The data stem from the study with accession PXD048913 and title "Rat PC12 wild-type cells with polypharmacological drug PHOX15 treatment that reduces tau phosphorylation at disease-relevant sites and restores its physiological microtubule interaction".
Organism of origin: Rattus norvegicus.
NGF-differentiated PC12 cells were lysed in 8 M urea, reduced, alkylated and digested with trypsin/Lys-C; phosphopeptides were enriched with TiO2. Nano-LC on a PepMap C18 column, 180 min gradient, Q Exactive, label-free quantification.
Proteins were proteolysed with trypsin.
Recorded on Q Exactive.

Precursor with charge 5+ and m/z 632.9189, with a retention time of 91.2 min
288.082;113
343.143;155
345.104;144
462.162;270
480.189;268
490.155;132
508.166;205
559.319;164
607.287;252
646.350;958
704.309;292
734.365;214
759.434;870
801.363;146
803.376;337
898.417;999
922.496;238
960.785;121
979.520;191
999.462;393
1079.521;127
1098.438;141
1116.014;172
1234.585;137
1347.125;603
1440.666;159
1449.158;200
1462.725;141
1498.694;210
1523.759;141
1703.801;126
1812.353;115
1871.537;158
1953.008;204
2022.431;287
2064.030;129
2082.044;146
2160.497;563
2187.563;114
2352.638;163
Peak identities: 607.287 y5, 801.363 y7, 898.417 y8, 999.462 y9, 1440.666 y13, 1953.008 y18, 2082.044 y19, 1523.759 y27^2, 704.309 b6, 803.376 b7, 1079.521 b9, 2064.030 y19-18, 343.143 int. PNM
Peptide call: [Carbamyl]-ALSDHHVYLEGTLLKPNMVTPGHAC[Carbamidomethyl]TQK
Chance of being right: 0.35
Measured neutral mass: 3159.558 Da